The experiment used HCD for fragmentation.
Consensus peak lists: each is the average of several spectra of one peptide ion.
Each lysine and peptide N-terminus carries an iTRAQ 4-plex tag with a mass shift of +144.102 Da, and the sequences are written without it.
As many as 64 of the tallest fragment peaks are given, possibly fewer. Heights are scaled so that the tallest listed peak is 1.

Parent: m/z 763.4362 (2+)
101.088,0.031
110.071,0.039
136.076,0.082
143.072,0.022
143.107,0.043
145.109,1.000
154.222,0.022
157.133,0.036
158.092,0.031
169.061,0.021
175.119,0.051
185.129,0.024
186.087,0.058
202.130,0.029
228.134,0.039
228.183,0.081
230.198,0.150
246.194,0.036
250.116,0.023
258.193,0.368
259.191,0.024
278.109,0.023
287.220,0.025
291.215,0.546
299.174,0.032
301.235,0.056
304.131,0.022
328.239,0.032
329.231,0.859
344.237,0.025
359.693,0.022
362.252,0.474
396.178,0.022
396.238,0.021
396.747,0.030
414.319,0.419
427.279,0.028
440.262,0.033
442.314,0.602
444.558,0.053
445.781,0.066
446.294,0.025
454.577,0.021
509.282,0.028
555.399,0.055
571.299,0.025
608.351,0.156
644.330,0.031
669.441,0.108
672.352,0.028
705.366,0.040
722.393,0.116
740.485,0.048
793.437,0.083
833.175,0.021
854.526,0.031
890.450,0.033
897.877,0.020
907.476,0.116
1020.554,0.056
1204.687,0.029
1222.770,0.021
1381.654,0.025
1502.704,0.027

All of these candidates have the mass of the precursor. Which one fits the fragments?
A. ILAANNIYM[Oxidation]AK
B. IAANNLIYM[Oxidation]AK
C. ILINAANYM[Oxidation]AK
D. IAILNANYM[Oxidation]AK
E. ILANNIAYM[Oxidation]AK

D, that is, IAILNANYM[Oxidation]AK.

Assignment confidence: 0.99
Interpreted peaks:
| m/z | ion |
|---|---|
| 136.076 | imm Y |
| 145.109 | intact tag |
| 157.133 | internal-AI-CO |
| 158.092 | internal-NA-CO |
| 185.129 | internal-AI |
| 186.087 | internal-NA |
| 228.134 | internal-LN |
| 230.198 | a1 |
| 250.116 | internal-NY-CO |
| 258.193 | b1 |
| 278.109 | internal-NY |
| 291.215 | y1 |
| 299.174 | internal-LNA |
| 301.235 | a2 |
| 329.231 | b2 |
| 344.237 | y2-H2O |
| 362.252 | y2 |
| 414.319 | a3 |
| 442.314 | b3 |
| 509.282 | y3 |
| 555.399 | b4 |
| 608.351 | y4-CH4SO |
| 669.441 | b5 |
| 672.352 | y4 |
| 722.393 | y5-CH4SO |
| 740.485 | b6 |
| 793.437 | y6-CH4SO |
| 854.526 | b7 |
| 907.476 | y7-CH4SO |
| 1020.554 | y8-CH4SO |
| 1204.687 | y10-CH4SO |